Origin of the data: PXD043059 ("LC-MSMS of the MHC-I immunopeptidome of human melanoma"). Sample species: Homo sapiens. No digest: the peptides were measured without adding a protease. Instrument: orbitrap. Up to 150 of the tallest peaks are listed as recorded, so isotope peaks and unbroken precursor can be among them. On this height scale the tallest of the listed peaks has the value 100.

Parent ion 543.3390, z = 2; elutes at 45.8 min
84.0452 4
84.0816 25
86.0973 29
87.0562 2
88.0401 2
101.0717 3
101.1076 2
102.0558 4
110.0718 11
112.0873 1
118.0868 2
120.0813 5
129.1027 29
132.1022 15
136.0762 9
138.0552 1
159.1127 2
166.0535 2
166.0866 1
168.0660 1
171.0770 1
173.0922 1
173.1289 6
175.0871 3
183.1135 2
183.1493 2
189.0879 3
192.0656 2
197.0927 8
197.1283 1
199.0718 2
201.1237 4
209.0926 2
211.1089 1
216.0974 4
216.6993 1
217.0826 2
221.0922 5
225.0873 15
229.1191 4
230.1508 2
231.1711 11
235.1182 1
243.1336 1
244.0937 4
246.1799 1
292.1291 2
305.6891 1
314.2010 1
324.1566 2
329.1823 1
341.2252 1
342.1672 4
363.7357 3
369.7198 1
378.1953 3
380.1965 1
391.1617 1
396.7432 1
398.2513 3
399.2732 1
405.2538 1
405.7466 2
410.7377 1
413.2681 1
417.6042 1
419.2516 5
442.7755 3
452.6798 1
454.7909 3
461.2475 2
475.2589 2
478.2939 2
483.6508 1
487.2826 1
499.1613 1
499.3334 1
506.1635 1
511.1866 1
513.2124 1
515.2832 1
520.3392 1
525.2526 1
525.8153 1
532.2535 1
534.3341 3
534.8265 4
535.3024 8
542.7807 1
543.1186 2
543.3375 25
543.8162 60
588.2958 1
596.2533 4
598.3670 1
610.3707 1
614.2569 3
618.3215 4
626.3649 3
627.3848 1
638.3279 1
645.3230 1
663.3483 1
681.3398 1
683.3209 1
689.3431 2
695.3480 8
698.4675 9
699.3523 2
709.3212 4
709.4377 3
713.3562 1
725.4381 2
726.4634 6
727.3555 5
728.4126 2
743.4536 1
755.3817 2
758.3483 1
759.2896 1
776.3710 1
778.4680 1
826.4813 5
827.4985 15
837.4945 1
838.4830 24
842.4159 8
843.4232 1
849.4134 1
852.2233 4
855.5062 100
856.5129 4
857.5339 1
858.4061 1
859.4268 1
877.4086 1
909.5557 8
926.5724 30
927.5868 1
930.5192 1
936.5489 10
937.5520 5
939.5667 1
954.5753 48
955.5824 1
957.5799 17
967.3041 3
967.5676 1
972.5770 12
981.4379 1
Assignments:
* 132.1022 = y1+ +I
* 231.1711 = y2+ +V
* 957.5799 = y8+
* 230.1508 = b2+ +KT
* 499.3334 = b4+ +LR
* 314.2010 = b5++ +Q
* 726.4634 = b6+ +V
* 363.7357 = b6++
* 855.5062 = b7+ +E
* 954.5753 = b8+ +V
* 725.4381 = y6-H2O+
* 939.5667 = y8-H2O+
* 610.3707 = b5-NH3+
* 305.6891 = b5-NH3++
* 709.4377 = b6-NH3+
* 837.4945 = b7-H2O+
* 838.4830 = b7-NH3+
* 419.2516 = b7-H2O++
* 101.1076 = a1+
* 698.4675 = a6+
* 534.3341 = prec-H2O++
* 534.8265 = prec-NH3++
* 543.3375 = prec++
* 201.1237 = int. VE-CO
* 211.1089 = int. VE-H2O
* 229.1191 = int. VE
* 398.2513 = int. LRQ
* 84.0452 = imm(E-H2O)
* 84.0816 = imm(K-NH3)
* 86.0973 = imm(L/I)
* 101.0717 = imm(Q)
* 102.0558 = imm(E)
* 112.0873 = imm(R-NH3)
* 856.5129 = b7+ iso1
* 955.5824 = b8+ iso1
Best match: KTLRQVEVI
P(correct): 0.99
Also possible: n/a
Modified residues: none; Calculated monoisotopic mass: 1084.6604 Da; Mass error: +2.8 ppm; Intensity explained: 47%; Backbone bonds with an ion: 7 of 8; From protein: Ran GTPase-activating protein 1 (RANGAP1, P46060); Protein positions: 261-269; Neutral mass: 1084.663 Da
Looks chimeric with: NEFGYSNRV (2+), giving y1+ 118.0868, b2+ 244.0937, b3+ 391.1617, y5+ 638.3279, y6+ 695.3480, y7+ 842.4159